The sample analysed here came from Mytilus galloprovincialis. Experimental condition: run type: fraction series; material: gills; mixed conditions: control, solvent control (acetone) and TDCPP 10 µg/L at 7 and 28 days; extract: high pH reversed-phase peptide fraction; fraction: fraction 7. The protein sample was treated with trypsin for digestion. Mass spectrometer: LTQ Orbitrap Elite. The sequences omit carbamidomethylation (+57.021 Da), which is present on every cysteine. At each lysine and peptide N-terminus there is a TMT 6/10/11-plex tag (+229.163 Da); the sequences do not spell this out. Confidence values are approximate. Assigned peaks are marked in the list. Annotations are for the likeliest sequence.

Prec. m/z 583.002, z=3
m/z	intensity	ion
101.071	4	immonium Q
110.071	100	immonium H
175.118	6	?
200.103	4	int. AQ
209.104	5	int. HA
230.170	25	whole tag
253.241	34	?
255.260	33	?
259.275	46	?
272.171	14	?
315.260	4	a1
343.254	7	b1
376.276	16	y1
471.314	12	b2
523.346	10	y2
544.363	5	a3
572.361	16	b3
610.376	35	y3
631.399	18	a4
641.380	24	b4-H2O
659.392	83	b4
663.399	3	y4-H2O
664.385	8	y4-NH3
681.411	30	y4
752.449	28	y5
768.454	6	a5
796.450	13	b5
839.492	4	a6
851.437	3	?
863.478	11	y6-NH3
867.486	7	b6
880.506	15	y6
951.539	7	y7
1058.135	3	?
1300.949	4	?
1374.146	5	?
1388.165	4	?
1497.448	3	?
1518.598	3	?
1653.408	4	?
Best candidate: IQTSHAQAASFK [0.99]
Elemental formula: C72[13C]8H129N19[15N]2O22; Theoretical neutral mass: 1745.9830 Da; Protein: Extended synaptotagmin-2 (MGAL_10B067209, A0A8B6FLN2); Residues: 26-37; Species: Mytilus galloprovincialis